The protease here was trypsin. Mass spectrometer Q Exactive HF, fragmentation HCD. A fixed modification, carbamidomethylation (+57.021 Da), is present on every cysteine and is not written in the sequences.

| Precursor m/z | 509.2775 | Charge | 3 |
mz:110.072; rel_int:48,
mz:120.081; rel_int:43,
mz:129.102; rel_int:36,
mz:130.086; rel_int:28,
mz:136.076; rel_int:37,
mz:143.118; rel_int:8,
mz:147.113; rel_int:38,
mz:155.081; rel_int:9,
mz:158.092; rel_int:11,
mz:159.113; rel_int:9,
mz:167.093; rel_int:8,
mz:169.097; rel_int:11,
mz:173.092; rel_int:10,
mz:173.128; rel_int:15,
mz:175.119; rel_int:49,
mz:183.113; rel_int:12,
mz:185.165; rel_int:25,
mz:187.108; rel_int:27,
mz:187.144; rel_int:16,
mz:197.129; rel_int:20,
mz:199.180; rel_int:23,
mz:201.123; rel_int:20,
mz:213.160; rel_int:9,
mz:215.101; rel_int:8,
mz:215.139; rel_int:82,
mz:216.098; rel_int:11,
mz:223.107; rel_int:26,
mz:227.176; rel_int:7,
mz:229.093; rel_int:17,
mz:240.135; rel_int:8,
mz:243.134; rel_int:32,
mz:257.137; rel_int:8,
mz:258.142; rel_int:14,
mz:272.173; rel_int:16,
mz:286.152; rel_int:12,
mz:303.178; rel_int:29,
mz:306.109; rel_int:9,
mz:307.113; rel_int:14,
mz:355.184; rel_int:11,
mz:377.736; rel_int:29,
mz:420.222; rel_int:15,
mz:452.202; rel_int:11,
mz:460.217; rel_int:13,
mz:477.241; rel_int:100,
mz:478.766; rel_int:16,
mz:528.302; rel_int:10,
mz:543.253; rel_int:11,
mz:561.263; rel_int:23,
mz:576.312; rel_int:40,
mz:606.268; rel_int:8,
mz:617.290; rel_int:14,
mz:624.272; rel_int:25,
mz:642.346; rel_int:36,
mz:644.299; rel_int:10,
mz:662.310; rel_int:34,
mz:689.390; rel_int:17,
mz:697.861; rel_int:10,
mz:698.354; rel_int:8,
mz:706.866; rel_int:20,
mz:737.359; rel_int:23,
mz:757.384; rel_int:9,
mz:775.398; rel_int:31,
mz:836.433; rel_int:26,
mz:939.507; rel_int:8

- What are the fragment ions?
  175.119: y1
272.173: y2
377.736: y6^2
478.766: y8^2
528.302: y9^2
642.346: y11^2
706.866: y12^2
243.134: b2
158.092: y1-17
939.507: y8-17
576.312: y10-18^2
697.861: y12-18^2
698.354: y12-17^2
215.139: a2

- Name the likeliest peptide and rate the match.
  LENNVSDVLNRPR
Est. probability: 0.99

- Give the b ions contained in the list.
  b2.